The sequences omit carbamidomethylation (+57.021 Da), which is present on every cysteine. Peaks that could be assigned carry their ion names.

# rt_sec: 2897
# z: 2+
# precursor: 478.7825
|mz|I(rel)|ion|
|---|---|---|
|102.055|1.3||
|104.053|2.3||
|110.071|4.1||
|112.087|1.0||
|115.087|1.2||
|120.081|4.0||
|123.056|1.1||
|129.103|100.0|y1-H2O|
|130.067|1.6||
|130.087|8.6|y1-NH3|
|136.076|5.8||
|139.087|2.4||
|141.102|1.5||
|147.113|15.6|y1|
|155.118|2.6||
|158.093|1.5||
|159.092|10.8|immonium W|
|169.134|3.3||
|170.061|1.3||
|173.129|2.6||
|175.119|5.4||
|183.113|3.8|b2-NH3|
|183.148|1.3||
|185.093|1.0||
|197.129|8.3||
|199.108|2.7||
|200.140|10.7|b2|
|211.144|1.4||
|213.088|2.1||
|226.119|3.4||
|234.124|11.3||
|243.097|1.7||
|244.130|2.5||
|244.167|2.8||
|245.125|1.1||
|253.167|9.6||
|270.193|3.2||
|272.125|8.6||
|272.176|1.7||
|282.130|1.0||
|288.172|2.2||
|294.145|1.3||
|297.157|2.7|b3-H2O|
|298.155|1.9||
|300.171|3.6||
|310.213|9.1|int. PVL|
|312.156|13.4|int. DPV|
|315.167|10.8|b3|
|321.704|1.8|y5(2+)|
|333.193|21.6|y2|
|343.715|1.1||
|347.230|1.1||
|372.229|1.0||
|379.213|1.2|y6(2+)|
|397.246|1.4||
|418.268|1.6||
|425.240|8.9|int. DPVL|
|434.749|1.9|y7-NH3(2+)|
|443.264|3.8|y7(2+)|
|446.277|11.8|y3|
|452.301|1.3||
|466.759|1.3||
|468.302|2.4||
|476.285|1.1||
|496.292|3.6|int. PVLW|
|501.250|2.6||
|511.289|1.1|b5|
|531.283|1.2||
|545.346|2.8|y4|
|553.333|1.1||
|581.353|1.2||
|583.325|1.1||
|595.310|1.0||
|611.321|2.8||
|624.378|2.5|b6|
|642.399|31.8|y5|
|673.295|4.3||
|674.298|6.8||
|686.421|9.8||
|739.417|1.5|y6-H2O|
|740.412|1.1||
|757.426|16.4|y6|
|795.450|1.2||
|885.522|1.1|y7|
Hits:
1) AKDPVLWK 0.99
Modified residues: none; Theoretical neutral mass: 955.5491 Da; Mass error: +1.4 ppm; Explained intensity: 65%; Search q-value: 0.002; Precursor neutral mass: 955.550 Da; Cleavage: one end was not made by the enzyme; Residues the ladder does not order: none

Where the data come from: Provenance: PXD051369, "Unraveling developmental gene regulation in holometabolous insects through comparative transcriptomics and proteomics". Origin (species): Bombyx mori. Sample conditions: material: whole animal; time: pupa, day 3 post-pupation; stage: pupa. The protease here was trypsin. The instrument in this experiment was Orbitrap Exploris 480; ions were fragmented by HCD.